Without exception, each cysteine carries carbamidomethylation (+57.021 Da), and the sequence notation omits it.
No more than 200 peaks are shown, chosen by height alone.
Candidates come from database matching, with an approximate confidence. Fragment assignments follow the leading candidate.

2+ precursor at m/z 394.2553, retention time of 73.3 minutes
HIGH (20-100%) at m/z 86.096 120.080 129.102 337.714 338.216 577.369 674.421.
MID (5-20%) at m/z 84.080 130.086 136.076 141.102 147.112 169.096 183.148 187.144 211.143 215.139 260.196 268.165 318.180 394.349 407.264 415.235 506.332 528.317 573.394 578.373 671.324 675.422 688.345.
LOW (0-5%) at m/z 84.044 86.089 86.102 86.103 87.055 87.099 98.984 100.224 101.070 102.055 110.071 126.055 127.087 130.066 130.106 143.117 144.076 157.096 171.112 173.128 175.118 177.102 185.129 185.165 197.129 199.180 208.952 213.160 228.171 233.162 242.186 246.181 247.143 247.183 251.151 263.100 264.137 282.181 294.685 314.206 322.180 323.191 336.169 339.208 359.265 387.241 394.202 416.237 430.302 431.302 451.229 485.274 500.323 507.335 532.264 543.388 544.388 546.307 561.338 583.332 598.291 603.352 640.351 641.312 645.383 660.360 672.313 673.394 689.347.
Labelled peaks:
147.112: y1 +K
260.196: y2 +L
407.264: y3 +F
506.332: y4 +V
577.369: y5 +A
674.421: y6 +P
337.714: y6²⁺
211.143: b2 +LP
282.181: b3 +A
528.317: b5 +VF
129.102: y1-H2O
130.086: y1-NH3
242.186: y2-H2O
183.148: a2
500.323: a5
141.102: int PA-CO
143.117: int AV-CO
169.096: int PA
171.112: int AV
247.143: int VF
268.165: int PAV
318.180: int AVF
415.235: int PAVF
84.080: immonium K-NH3
86.096: immonium L/I
120.080: immonium F
130.106: y1-H2O isotope
338.216: y6²⁺ isotope
416.237: int PAVF isotope
507.335: y4 isotope
578.373: y5 isotope
675.422: y6 isotope
Peptide matches:
1. LPAVFLK (secure)
PTMs: none
Mass error: -5.5 ppm
Neutral mass: 786.496 Da
Order not fixed by the main ion series: none

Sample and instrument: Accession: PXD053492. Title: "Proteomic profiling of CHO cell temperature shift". The biological source of the sample is Cricetulus griseus. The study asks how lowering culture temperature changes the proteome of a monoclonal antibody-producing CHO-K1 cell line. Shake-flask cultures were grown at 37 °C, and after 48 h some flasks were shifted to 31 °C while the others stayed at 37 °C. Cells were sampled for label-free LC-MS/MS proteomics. Experimental condition: strain: CHO-K1 (monoclonal antibody producing); material: cells; medium: SFM-II; treatment: temperature shift to 31 °C. Protease for the digest: trypsin. Which instrument and fragmentation? Orbitrap Eclipse and HCD.